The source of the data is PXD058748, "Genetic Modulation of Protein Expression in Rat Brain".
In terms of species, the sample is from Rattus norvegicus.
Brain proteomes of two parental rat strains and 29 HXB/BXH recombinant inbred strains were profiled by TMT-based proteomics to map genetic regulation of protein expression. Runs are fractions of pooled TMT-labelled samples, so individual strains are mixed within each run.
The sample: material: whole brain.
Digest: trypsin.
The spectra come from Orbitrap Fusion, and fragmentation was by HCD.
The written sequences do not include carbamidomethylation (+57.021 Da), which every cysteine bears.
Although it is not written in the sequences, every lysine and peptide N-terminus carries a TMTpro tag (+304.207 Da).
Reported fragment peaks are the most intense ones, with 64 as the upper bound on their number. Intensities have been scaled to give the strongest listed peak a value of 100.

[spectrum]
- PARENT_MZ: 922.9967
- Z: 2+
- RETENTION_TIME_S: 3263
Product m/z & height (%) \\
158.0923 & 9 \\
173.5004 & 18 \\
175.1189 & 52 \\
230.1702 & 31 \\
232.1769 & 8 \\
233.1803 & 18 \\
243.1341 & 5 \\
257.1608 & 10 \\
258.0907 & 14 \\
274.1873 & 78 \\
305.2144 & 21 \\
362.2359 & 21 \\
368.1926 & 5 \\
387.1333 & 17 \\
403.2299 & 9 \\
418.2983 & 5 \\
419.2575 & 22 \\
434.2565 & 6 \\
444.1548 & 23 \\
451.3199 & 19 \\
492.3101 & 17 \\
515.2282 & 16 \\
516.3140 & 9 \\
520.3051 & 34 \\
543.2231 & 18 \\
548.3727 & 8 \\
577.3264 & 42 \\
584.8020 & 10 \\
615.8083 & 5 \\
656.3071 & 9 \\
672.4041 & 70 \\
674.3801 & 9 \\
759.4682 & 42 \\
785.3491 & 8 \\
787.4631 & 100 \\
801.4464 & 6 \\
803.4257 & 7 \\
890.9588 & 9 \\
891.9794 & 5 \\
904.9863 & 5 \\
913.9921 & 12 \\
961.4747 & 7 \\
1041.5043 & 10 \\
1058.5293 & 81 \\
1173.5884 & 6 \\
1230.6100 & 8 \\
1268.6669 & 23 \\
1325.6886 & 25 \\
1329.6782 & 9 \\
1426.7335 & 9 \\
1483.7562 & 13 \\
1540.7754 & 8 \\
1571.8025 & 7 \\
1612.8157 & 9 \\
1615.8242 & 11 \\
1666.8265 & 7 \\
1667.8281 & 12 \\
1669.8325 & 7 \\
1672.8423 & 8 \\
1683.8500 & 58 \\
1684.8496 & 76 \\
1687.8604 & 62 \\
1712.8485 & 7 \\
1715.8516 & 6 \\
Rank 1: GGTGPLPCEGVLEVR
ID confidence: 99%
Also possible: none in contention
Mods: only the fixed ones
Formula: C73[13C]7H134N20[15N]2O25S
Calculated monoisotopic mass: 1843.9787 Da
Explained intensity: 65%
Cleavages seen: 14 of 14
Source protein: RalA-binding protein 1 (Ralbp1, Q62796)
Residues: 614-628
Protein's organism: Rattus norvegicus
Order not shown by the fragments: none
Annotation: 175.1189 [y(1) +R]; 274.1873 [y(2) +V]; 403.2299 [y(3) +E]; 516.3140 [y(4) +L]; 672.4041 [y(6) +GV]; 801.4464 [y(7) +E]; 961.4747 [y(8) +C]; 1058.5293 [y(9) +P]; 1268.6669 [y(11) +PL]; 1325.6886 [y(12) +G]; 1426.7335 [y(13) +T]; 1483.7562 [y(14) +G]; 362.2359 [b(1) +G]; 419.2575 [b(2) +G]; 520.3051 [b(3) +T]; 577.3264 [b(4) +G]; 674.3801 [b(5) +P]; 787.4631 [b(6) +L]; 1173.5884 [b(9) +PCE]; 1230.6100 [b(10) +G]; 1329.6782 [b(11) +V]; 1571.8025 [b(13) +LE]; 158.0923 [y(1)-NH3]; 257.1608 [y(2)-NH3]; 1041.5043 [y(9)-NH3]; 492.3101 [a(3)]; 759.4682 [a(6)]; 913.9921 [precursor-H2O^2]; 243.1341 [internal LE]; 258.0907 [internal PC]; 387.1333 [internal PCE]; 444.1548 [internal PCEG]; 543.2231 [internal PCEGV]; 656.3071 [internal PCEGVL]; 305.2144 [cleaved tag]